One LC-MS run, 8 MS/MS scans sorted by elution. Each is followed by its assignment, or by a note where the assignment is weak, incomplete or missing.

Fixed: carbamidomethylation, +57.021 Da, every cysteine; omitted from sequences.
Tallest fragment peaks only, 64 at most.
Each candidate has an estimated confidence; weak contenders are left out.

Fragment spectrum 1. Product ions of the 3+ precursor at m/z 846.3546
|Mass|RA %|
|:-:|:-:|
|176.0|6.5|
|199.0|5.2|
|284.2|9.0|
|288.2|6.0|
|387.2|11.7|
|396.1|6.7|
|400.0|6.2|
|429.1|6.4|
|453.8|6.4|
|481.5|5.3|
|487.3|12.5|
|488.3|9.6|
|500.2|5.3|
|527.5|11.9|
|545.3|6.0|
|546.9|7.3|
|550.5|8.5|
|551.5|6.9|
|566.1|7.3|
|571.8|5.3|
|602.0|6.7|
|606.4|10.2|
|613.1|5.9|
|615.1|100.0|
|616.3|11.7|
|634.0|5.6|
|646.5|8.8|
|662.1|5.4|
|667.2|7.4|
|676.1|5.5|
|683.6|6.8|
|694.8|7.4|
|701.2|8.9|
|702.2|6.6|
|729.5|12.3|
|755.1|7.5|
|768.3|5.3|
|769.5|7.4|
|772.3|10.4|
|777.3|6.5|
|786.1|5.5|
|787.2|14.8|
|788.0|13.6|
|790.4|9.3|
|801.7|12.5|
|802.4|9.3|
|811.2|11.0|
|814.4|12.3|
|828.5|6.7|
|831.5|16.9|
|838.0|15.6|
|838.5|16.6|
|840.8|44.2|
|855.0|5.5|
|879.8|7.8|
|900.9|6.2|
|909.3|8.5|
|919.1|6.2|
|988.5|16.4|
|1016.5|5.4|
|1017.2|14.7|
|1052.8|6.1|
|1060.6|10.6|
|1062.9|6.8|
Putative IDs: {"QSSDSGSAEN[+0.9840]GQCPPEDSSAGANRK": "probable, 90%"}
Order taken from the database: Q1-D4, S7-N10, G11-C13, P14-D17, S18-A20, G21-K25
Annotated peaks:
m/z 545.3: y5
m/z 790.4: y8
m/z 615.1: y12(2+)
m/z 787.2: y15(2+)
m/z 988.5: y19(2+)
m/z 1017.2: y20(2+)
m/z 1060.6: y21(2+)
m/z 199.0: b2-NH3
m/z 646.5: b13-H2O(2+)

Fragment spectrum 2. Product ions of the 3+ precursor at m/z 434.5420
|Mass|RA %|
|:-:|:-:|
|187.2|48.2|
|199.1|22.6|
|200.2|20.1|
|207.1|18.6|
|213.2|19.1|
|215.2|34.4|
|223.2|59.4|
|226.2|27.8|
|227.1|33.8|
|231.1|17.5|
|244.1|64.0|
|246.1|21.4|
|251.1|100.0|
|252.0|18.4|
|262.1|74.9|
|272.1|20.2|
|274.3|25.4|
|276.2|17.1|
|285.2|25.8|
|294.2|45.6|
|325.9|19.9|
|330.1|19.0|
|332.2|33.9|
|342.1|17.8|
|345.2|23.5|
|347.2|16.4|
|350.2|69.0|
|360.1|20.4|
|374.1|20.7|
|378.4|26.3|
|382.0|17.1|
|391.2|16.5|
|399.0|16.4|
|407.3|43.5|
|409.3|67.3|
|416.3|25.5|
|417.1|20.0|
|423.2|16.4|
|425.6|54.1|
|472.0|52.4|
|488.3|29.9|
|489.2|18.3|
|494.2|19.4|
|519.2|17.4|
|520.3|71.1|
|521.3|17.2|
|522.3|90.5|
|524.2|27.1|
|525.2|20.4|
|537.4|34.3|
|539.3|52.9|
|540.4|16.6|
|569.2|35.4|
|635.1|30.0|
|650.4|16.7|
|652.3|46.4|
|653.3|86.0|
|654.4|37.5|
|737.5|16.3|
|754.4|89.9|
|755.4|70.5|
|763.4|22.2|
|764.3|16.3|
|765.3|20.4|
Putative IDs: {"HLVGDQDQFDK": "confident, 99%"}
Termini: one end was not made by the enzyme
Order taken from the database: H1-L2, D10-K11
Annotated peaks:
m/z 262.1: y2
m/z 409.3: y3
m/z 652.3: y5
m/z 251.1: b2
m/z 350.2: b3
m/z 407.3: b4
m/z 522.3: b5
m/z 650.4: b6
m/z 325.9: b6(2+)
m/z 765.3: b7
m/z 519.2: y4-H2O
m/z 332.2: b3-H2O
m/z 223.2: a2

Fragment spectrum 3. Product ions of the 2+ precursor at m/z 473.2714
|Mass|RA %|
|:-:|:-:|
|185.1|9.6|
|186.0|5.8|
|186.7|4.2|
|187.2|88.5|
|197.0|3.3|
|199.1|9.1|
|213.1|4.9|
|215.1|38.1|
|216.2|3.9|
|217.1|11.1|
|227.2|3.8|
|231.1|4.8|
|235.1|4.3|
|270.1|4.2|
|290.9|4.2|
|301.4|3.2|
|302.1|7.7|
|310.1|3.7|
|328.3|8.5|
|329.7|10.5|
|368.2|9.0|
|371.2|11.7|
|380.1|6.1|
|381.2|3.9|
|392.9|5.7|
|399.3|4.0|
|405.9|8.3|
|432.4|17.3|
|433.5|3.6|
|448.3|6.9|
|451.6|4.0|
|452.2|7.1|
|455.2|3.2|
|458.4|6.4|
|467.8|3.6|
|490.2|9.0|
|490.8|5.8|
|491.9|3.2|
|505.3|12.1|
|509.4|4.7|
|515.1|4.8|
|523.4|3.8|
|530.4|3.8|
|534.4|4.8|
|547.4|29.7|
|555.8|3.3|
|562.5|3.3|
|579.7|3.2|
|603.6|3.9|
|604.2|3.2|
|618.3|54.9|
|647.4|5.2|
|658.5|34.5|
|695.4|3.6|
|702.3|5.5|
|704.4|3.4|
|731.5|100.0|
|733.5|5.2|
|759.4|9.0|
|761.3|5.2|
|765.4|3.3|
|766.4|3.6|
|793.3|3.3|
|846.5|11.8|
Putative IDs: {"TLLAQANSK": "possible, 55%"}
Annotated peaks:
m/z 547.4: y5
m/z 618.3: y6
m/z 731.5: y7
m/z 215.1: b2
m/z 328.3: b3
m/z 399.3: b4
m/z 217.1: y2-NH3
m/z 509.4: b5-H2O
m/z 695.4: b7-NH3
m/z 187.2: a2
m/z 371.2: a4

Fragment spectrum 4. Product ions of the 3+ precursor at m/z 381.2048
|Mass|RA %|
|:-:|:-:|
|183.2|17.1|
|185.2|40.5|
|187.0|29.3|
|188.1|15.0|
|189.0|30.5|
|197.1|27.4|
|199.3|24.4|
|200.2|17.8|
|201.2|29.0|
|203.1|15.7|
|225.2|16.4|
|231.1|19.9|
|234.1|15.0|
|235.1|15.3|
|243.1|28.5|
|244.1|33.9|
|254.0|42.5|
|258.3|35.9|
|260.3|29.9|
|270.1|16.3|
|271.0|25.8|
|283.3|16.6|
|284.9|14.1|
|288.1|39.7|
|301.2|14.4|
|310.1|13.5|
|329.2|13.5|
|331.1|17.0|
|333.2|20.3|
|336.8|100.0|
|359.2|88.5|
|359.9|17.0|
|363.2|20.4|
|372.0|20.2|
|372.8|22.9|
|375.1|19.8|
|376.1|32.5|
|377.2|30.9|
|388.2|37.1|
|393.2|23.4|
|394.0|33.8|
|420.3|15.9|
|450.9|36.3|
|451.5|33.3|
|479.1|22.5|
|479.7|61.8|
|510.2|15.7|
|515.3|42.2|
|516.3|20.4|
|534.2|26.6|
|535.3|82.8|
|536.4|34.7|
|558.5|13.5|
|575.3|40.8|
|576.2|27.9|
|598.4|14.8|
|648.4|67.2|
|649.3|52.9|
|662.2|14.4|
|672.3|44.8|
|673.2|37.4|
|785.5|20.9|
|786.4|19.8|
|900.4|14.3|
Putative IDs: {"LAGN[+0.9840]LHFSGPK": "probable, 95%"}
Order taken from the database: P10-K11
Annotated peaks:
m/z 244.1: y2
m/z 301.2: y3
m/z 388.2: y4
m/z 535.3: y5
m/z 672.3: y6
m/z 336.8: y6(2+)
m/z 785.5: y7
m/z 393.2: y7(2+)
m/z 900.4: y8
m/z 450.9: y8(2+)
m/z 479.7: y9(2+)
m/z 515.3: y10(2+)
m/z 185.2: b2
m/z 329.2: a4
m/z 536.4: y5 isotope

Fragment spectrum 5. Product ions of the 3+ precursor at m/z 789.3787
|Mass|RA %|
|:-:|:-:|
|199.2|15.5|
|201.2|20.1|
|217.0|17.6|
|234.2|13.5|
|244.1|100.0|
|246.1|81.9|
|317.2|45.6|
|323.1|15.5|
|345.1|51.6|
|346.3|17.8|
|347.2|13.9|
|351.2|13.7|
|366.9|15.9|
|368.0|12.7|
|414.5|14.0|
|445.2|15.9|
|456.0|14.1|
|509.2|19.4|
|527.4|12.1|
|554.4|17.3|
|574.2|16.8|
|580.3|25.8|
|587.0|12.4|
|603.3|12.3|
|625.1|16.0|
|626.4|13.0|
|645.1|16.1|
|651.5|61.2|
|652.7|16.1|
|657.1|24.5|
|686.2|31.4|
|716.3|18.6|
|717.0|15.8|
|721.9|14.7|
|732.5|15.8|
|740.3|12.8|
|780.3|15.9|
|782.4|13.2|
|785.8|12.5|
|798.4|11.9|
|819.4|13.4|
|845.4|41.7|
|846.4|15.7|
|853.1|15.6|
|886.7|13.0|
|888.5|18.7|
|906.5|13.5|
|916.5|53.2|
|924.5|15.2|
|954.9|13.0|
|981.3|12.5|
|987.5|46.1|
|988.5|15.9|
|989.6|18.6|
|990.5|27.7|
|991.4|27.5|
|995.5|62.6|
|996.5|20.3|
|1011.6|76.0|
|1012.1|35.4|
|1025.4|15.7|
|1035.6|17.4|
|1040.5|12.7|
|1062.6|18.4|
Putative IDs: {"GGMVPGPVSAAAPASEAAEEEDVPK": "confident, 99%"}
Termini: one end was not made by the enzyme
Order taken from the database: G1-M3, P5-S9, P13-E16, D22-V23, P24-K25
Annotated peaks:
m/z 244.1: y2
m/z 716.3: y6
m/z 845.4: y7
m/z 916.5: y8
m/z 987.5: y9
m/z 686.2: y13(2+)
m/z 721.9: y14(2+)
m/z 1011.6: y21(2+)
m/z 246.1: b3
m/z 345.1: b4
m/z 782.4: b9
m/z 924.5: b11
m/z 995.5: b12
m/z 954.9: b21(2+)
m/z 846.4: y7 isotope
m/z 988.5: y9 isotope
m/z 996.5: b12 isotope

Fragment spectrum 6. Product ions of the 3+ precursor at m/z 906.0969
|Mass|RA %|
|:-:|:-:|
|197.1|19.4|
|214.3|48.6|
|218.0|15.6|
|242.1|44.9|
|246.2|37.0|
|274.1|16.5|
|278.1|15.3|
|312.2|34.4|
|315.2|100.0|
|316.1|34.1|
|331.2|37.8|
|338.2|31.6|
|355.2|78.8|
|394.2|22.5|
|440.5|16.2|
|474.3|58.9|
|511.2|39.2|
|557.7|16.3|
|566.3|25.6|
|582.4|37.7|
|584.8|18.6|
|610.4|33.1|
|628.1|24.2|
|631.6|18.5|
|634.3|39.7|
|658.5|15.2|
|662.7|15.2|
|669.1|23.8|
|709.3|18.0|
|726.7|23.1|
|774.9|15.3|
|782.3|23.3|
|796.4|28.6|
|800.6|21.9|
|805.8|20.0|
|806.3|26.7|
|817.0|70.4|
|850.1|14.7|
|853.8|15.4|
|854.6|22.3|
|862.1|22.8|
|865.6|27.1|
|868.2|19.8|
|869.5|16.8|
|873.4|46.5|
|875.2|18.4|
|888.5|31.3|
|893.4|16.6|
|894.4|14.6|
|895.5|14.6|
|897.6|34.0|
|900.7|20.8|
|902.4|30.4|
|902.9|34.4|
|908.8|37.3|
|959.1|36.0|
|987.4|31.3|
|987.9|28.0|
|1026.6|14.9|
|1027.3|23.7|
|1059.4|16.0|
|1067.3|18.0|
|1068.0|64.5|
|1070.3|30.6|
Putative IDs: {"QLLLDCGLGN[+0.9840]GSSTESGTESVVAQHR": "unlikely, 35%"}
Annotated peaks:
m/z 312.2: y2
m/z 511.2: y4
m/z 610.4: y5
m/z 709.3: y6
m/z 796.4: y7
m/z 1026.6: y9
m/z 902.4: y18(2+)
m/z 959.1: y19(2+)
m/z 987.4: y20(2+)
m/z 242.1: b2
m/z 355.2: b3
m/z 893.4: y18-H2O(2+)
m/z 566.3: b5-NH3
m/z 214.3: a2

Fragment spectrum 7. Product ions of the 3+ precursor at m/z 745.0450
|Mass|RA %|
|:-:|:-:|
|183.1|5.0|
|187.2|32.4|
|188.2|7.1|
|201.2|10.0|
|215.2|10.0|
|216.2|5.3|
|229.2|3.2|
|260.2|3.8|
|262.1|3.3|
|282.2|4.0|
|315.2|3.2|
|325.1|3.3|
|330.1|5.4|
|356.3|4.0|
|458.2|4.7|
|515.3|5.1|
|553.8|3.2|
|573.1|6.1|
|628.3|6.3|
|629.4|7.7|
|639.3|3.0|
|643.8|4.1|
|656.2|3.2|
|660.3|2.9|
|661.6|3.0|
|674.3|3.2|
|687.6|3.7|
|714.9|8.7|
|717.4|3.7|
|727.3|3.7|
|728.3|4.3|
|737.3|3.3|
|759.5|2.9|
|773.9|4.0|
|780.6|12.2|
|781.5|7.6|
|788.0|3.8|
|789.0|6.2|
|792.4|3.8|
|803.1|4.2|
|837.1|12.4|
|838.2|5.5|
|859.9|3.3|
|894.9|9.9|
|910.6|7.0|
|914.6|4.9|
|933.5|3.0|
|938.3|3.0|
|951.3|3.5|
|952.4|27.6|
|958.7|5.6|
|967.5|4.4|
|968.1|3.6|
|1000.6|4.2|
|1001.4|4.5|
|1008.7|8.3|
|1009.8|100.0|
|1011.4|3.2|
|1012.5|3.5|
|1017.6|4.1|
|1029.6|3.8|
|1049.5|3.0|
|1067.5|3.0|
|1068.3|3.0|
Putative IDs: {"VTVNTNMTDLN[+0.9840]DYLQHILK": "probable, 90%"}
Order taken from the database: V1-T2, T5-N6, M7-N11, Y13-H16, L18-K19
Annotated peaks:
m/z 260.2: y2
m/z 187.2: y3(2+)
m/z 914.6: y7
m/z 1029.6: y8
m/z 803.1: y13(2+)
m/z 910.6: y15(2+)
m/z 967.5: y16(2+)
m/z 201.2: b2
m/z 282.2: b3-H2O

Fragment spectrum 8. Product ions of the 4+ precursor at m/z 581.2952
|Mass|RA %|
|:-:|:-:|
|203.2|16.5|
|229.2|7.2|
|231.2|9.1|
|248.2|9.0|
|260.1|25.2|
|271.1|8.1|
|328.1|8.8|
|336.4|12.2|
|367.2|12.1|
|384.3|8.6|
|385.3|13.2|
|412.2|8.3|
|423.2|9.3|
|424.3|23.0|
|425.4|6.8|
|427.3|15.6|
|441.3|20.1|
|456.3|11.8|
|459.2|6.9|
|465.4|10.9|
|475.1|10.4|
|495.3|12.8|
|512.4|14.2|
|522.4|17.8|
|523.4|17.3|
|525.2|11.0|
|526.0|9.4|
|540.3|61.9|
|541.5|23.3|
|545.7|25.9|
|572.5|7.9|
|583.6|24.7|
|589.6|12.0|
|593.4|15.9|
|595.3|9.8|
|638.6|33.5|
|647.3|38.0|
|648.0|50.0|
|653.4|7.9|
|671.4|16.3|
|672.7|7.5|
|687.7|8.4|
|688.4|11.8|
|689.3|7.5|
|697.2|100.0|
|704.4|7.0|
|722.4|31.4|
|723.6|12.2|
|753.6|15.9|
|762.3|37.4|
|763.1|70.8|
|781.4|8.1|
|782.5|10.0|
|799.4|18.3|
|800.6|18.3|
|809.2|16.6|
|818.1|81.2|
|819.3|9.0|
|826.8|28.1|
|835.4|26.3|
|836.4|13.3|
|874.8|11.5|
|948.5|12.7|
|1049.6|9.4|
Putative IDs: {"QAALGVMQMVEDTLIEHAHTK": "confident, 99%"}
Order taken from the database: Q1-A3, V10-D12, T20-K21
Annotated peaks:
m/z 248.2: y2
m/z 385.3: y3
m/z 456.3: y4
m/z 593.4: y5
m/z 722.4: y6
m/z 835.4: y7
m/z 948.5: y8
m/z 1049.6: y9
m/z 697.2: y12(2+)
m/z 762.3: y13(2+)
m/z 271.1: b3
m/z 384.3: b4
m/z 441.3: b5
m/z 540.3: b6
m/z 671.4: b7
m/z 799.4: b8
m/z 231.2: y2-NH3
m/z 704.4: y6-H2O
m/z 423.2: b5-H2O
m/z 424.3: b5-NH3
m/z 522.4: b6-H2O
m/z 653.4: b7-H2O
m/z 781.4: b8-H2O
m/z 367.2: b4-NH3 or y3-H2O
m/z 647.3: y11(2+) or y17(3+)
m/z 425.4: b5-NH3 isotope
m/z 541.5: b6 isotope
m/z 723.6: y6 isotope
m/z 836.4: y7 isotope

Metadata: The sample was obtained from Mus musculus. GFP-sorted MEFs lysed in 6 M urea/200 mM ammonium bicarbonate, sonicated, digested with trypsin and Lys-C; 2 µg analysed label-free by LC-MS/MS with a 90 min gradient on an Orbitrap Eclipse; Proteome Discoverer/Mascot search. Sample details: material: oncogene-expressing (E1A, HRas G12V) mouse embryonic fibroblasts; genotype: control shRNA (Renilla); medium: DMEM with 10% FBS. The proteins were cleaved with trypsin. Acquisition: HCD on Orbitrap Eclipse. Expect fragment mass errors of up to 0.5 m/z.